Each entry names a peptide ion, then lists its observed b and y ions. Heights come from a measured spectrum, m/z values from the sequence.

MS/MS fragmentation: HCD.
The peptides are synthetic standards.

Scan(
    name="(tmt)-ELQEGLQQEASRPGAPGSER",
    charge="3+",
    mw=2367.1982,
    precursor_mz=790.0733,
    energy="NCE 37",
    Mz=np.array([175.119, 770.379, 359.213, 786.419, 542.778, 820.411, 472.297, 545.268, 600.355, 729.398, 799.920, 899.504, 1005.504, 1097.551, 385.693, 884.932, 912.476, 948.962, 1027.562]),
    relInt=np.array([999, 999, 666, 666, 444, 444, 333, 333, 333, 333, 333, 333, 333, 222, 111, 111, 111, 111, 111]),
    label=["y1", "y8", "b1", "b5", "y11++", "y16++", "b2", "y5", "b3", "b4", "b12++", "b6", "y19++", "b19++", "y8++", "y17++", "b15++", "y18++", "b7"]
)

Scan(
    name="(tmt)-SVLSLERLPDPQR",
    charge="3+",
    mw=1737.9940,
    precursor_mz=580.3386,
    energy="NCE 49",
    Mz=np.array([400.230, 175.119, 416.271, 616.387, 529.355, 317.202, 507.811, 670.393, 729.471, 858.513, 303.178, 612.310, 441.251, 564.353, 725.394]),
    relInt=np.array([999, 519, 250, 210, 180, 170, 100, 70, 50, 50, 40, 40, 10, 10, 10]),
    label=["y3", "y1", "b2", "b4", "b3", "b1", "b7++", "b10++", "b5", "b6", "y2", "y5", "y7++", "b8++", "y6"]
)

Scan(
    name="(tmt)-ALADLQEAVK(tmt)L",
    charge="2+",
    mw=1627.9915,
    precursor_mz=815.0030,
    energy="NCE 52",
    Mz=np.array([301.207, 600.355, 414.291, 485.328, 713.440, 489.360, 841.498, 970.541, 588.428, 659.465, 788.508]),
    relInt=np.array([999, 939, 420, 210, 120, 110, 90, 40, 30, 20, 10]),
    label=["b1", "b4", "b2", "b3", "b5", "y2", "b6", "b7", "y3", "y4", "y5"]
)

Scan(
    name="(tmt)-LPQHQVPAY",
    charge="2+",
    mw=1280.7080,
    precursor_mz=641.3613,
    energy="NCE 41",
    Mz=np.array([568.366, 343.254, 705.424, 417.245, 353.216, 350.171, 833.483, 253.118, 440.307, 182.081, 449.239, 466.779, 932.552]),
    relInt=np.array([999, 450, 280, 260, 230, 170, 110, 90, 70, 40, 10, 10, 10]),
    label=["b3", "b1", "b4", "b5++", "b4++", "y3", "b5", "y2", "b2", "y1", "y4", "b6++", "b6"]
)

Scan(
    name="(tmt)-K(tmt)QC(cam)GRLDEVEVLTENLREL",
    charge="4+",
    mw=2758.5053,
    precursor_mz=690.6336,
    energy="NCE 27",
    Mz=np.array([591.662, 629.357, 874.463, 439.589, 558.640, 773.415, 837.456, 886.990, 644.373, 657.867, 663.040, 706.054, 987.547]),
    relInt=np.array([999, 999, 799, 599, 599, 400, 400, 400, 200, 200, 200, 200, 200]),
    label=["b11+++", "b12+++", "y7", "b7+++", "b10+++", "y6", "b10++", "b11++", "y5", "y11++", "b13+++", "b14+++", "y8"]
)

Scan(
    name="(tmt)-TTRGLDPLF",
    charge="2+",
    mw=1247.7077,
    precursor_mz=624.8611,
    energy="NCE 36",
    Mz=np.array([437.253, 873.499, 485.780, 542.322, 376.223, 379.740]),
    relInt=np.array([999, 40, 30, 30, 10, 10]),
    label=["b6++", "b6", "b7++", "b8++", "y3", "b5++"]
)

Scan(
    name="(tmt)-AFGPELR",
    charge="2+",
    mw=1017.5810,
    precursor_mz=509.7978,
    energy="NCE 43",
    Mz=np.array([288.203, 175.119, 505.297, 301.207, 731.393, 448.276, 718.388, 571.320, 514.298, 602.350, 417.246]),
    relInt=np.array([999, 829, 719, 480, 340, 230, 100, 80, 50, 30, 10]),
    label=["y2", "y1", "b3", "b1", "b5", "b2", "y6", "y5", "y4", "b4", "y3"]
)

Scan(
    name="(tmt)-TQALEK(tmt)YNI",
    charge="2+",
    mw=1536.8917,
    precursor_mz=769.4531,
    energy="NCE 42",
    Mz=np.array([530.314, 459.276, 331.218, 772.440, 643.398, 766.466, 565.353, 895.509, 703.906, 1008.593, 646.884, 1079.630, 1207.688, 246.145]),
    relInt=np.array([999, 869, 669, 639, 579, 270, 260, 190, 120, 120, 90, 90, 60, 20]),
    label=["b3", "b2", "b1", "b5", "b4", "y4", "b6++", "y5", "b8++", "y6", "b7++", "y7", "y8", "y2"]
)

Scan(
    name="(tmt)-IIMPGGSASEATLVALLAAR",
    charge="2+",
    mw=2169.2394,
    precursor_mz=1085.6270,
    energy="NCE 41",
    Mz=np.array([343.254, 456.338, 587.379, 175.119, 1583.875, 998.636, 614.398, 317.193, 430.277, 713.467, 543.361, 826.551, 927.599, 956.544, 1486.822, 246.156, 741.453, 885.507, 1127.678, 1214.710, 1285.747, 1372.779, 1714.916, 1828.000, 1043.576, 1172.618, 1429.801]),
    relInt=np.array([999, 719, 270, 150, 140, 80, 50, 40, 40, 40, 30, 30, 30, 30, 30, 20, 20, 20, 20, 20, 20, 20, 20, 20, 10, 10, 10]),
    label=["b1", "b2", "b3", "y1", "y17", "y10", "y6", "y3", "y4", "y7", "y5", "y8", "y9", "b8", "y16", "y2", "b5", "b7", "y11", "y12", "y13", "y14", "y18", "y19", "b9", "b10", "y15"]
)